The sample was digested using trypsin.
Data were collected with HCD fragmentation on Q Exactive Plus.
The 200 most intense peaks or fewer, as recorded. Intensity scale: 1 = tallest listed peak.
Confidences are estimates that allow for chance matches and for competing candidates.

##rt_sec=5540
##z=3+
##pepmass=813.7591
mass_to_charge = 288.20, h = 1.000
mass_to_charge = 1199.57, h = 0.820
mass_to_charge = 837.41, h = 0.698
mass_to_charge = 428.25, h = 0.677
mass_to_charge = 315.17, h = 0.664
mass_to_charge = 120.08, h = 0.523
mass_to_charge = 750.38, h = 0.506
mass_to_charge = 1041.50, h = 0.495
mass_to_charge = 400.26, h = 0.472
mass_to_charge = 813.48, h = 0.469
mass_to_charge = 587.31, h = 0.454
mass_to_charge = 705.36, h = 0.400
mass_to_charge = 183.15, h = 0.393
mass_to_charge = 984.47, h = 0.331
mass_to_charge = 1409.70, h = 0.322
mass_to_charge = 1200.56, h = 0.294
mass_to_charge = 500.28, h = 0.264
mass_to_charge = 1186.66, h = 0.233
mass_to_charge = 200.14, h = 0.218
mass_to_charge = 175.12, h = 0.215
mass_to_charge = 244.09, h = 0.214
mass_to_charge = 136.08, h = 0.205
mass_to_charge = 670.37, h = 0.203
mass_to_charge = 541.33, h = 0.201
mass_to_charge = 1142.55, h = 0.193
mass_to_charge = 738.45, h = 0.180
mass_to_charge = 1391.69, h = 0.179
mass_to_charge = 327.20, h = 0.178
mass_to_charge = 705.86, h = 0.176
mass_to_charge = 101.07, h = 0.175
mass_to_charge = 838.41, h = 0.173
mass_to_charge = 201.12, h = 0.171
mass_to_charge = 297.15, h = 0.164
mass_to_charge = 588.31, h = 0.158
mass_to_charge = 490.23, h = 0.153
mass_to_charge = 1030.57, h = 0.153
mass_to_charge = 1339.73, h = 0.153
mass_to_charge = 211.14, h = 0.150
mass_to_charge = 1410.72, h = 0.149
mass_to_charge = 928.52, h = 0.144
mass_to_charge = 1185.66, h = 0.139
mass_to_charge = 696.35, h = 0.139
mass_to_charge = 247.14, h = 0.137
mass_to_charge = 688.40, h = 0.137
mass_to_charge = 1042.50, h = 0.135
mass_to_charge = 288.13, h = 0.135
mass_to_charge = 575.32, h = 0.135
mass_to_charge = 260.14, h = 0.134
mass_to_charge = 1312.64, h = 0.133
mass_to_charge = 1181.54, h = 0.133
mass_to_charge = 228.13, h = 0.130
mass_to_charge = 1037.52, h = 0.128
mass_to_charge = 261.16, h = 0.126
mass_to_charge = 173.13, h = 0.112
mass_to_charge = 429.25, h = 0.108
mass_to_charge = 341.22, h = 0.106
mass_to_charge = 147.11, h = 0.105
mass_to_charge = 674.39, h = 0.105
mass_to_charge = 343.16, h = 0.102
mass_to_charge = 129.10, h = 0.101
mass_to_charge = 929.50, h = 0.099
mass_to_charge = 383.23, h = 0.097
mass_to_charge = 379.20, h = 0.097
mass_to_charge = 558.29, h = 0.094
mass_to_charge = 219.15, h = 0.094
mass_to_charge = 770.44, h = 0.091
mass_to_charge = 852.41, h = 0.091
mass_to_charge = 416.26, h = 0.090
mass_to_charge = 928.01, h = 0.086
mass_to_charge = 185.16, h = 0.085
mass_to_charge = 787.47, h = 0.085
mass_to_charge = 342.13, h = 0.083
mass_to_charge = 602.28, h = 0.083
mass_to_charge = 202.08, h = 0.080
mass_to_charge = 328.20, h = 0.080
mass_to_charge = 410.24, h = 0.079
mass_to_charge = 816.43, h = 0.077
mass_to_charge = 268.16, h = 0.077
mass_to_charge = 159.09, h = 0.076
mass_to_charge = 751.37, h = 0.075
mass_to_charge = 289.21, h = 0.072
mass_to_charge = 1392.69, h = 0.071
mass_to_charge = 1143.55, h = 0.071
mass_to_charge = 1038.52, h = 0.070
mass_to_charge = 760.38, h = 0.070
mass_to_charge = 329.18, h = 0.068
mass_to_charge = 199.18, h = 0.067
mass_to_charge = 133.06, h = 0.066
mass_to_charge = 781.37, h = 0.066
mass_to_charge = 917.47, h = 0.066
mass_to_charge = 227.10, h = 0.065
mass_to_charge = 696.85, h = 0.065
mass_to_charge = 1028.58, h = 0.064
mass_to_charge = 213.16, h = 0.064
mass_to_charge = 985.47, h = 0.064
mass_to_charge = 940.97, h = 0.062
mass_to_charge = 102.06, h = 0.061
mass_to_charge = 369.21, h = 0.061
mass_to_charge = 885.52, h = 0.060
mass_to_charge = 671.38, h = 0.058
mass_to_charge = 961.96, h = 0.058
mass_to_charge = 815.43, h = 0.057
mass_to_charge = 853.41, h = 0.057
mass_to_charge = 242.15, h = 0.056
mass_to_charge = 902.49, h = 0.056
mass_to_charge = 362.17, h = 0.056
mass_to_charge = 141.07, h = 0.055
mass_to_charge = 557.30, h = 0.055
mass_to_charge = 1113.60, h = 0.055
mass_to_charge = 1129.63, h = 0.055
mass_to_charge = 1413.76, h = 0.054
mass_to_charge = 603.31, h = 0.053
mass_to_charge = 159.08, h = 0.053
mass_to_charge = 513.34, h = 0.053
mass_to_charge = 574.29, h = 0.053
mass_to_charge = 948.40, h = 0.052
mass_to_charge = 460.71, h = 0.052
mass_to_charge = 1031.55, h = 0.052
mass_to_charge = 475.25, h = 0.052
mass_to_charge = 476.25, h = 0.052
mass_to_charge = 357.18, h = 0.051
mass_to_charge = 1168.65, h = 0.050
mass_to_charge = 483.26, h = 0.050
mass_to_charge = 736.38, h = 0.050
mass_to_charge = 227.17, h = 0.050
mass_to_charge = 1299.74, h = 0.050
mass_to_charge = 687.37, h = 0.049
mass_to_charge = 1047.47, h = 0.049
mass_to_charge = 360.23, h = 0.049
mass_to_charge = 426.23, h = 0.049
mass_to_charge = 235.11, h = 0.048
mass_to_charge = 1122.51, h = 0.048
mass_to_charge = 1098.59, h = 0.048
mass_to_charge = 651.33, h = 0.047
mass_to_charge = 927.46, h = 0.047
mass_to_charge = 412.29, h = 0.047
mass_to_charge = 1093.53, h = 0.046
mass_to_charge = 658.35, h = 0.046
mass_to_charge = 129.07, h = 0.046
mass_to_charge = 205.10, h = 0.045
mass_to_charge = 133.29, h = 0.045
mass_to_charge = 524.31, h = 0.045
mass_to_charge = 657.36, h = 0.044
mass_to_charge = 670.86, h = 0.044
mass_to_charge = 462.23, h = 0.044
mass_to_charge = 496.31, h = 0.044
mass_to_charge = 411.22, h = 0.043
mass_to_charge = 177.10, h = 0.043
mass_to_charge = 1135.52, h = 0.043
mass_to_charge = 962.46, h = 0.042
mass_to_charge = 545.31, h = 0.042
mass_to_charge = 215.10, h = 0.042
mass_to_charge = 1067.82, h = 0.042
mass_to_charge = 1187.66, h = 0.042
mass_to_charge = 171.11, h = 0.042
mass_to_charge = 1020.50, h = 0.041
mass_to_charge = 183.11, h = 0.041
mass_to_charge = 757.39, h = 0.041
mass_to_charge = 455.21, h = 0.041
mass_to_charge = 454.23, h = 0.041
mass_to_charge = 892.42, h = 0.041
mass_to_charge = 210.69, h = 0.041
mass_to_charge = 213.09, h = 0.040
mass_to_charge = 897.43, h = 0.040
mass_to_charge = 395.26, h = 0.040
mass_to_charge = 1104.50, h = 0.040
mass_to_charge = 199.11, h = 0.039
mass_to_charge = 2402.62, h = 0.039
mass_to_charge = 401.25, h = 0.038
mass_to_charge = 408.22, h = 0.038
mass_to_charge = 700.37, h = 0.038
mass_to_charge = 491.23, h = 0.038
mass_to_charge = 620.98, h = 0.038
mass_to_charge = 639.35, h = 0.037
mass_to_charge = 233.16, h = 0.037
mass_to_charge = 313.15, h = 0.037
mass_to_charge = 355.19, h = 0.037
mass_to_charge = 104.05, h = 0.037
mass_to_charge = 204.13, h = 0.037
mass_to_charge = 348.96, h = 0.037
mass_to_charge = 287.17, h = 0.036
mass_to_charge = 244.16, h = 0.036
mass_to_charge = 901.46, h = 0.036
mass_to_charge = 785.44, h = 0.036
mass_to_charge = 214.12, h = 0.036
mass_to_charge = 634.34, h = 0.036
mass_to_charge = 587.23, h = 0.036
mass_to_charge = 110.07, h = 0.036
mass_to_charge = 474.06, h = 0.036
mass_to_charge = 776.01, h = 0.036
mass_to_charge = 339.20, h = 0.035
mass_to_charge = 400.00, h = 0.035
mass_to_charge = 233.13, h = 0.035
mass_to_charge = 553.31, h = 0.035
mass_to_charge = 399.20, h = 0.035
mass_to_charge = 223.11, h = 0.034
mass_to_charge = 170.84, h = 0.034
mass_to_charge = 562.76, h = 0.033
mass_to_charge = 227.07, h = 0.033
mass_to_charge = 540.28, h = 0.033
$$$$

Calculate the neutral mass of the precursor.
The expression (m/z − 1.00728) × 3 evaluates to 2438.255 Da.

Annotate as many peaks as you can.
y1 175.12
y2 288.20
y4 500.28
y5 587.31
y6 750.38
y7 837.41
y8 984.47
y9 1041.50
y10 1142.55
y11 1199.57
y12 1312.64
y13 1409.70
y13++ 705.36
b2 201.12
b3 315.17
b4 428.25
b5 541.33
b6 688.40
b7 787.47
b8 902.49
b9 1030.57
y4-NH3 483.26
y11-H2O 1181.54
y13-H2O 1391.69
y13-H2O++ 696.35
y14-H2O++ 760.38
y17-H2O++ 940.97
b2-H2O 183.11
b3-H2O 297.15
b4-H2O 410.24
b4-NH3 411.22
b5-NH3 524.31
b7-NH3 770.44
a2 173.13
a3 287.17
a4 400.26
a5 513.34
internal-GT-H2O 141.07
internal-GT 159.08
internal-IG 171.11
internal-GF-CO 177.10
internal-PI-CO 183.15
internal-II-CO 199.18
internal-NI-CO 200.14
internal-SN 202.08
internal-GF 205.10
internal-PI 211.14
internal-PD 213.09
internal-VD 215.10
internal-FV-CO 219.15
internal-II 227.17
internal-NI 228.13
internal-IF-CO 233.16
internal-FS 235.11
internal-DQ 244.09
internal-FV 247.14
internal-IF 261.16
internal-PIG 268.16
internal-IGTG 329.18
internal-QPI 339.20
internal-NII 341.22
internal-VDQ 343.16
internal-IFV 360.23
internal-FVD 362.17
internal-PIGT 369.21
internal-PIGTG 426.23
internal-DQPI 454.23
internal-IFVD 475.25
internal-FVDQ 490.23
imm. Q 101.07
imm. F 120.08
imm. Y 136.08
y2 isotope 289.21
a4 isotope 401.25
b4 isotope 429.25
internal-FVDQ isotope 491.23
y5 isotope 588.31
y13-H2O++ isotope 696.85
y13++ isotope 705.86
y6 isotope 751.37
y7 isotope 838.41
y8 isotope 985.47
y9 isotope 1042.50
y10 isotope 1143.55
y11 isotope 1200.56
y13-H2O isotope 1392.69

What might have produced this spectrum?
ISNIIFVDQPIGTGFSYSPDIR - almost certain, 99%

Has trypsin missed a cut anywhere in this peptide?
Zero.

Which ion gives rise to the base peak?
The peak at m/z 288.20 comes from y2, that is, the last 2 residues (IR), charge 1+.